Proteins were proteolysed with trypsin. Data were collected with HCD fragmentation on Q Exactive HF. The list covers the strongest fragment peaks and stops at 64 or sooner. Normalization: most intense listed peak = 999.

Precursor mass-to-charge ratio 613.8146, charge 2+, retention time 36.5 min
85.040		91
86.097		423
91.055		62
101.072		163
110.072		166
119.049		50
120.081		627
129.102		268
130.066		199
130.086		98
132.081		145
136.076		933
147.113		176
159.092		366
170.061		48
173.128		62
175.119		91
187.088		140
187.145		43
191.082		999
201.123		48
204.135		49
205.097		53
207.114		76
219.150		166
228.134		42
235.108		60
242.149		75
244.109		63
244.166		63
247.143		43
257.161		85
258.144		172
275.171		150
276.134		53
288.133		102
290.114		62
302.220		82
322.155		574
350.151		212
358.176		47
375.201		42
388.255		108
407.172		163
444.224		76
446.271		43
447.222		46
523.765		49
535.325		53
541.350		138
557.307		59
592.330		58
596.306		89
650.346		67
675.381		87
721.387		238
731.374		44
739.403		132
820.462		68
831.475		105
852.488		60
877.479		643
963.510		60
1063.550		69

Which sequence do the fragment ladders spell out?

The uncharged mass of the precursor at m/z 613.8146 (2+) is 1225.615 Da.

Series: y; read from: C-terminus; start: water plus a proton (19.018):
y1 147.113: +128.095 = K
y2 275.171: +128.058 = Q
y3 388.255: +113.084 = L/I
y4 535.325: +147.070 = F
y5 650.346: +115.021 = tentatively D
y6 721.387: +71.041 = A
y7 820.462: +99.075 = V
y8 877.479: +57.017 = G
y9 1063.550: +186.071 = W
How far from the last y ion to MH+? 163.07 = Y

b ladder, starting at 1.007 for a proton, read from the N-terminus:
b2 350.151: +349.144 = possibly W + Y
b3 407.172: +57.021 = G

That gives YWGVA(115.021 Da)FLQK; these steps do not settle the rest. I and L are not distinguished.

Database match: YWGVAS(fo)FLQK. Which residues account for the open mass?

115.021: S(fo), 115.027 by calculation
The peptide's calculated mass is 1225.613 Da.

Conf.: 0.90
Annotated peaks: 86.10 [imm(L/I)], 101.07 [imm(Q)], 120.08 [imm(F)], 129.10 [y1-H2O], 130.09 [y1-NH3], 136.08 [imm(Y)], 147.11 [y1], 159.09 [imm(W)], 228.13 [GVA internal], 242.15 [LQ internal], 244.11 [WG internal], 257.16 [y2-H2O], 258.14 [y2-NH3], 275.17 [y2], 322.16 [a2], 350.15 [b2], 388.26 [y3], 407.17 [b3], 447.22 [AS(fo)FL internal], 523.77 [y9-NH3(2+)], 535.33 [y4], 650.35 [y5], 721.39 [y6], 820.46 [y7], 877.48 [y8], 1063.55 [y9]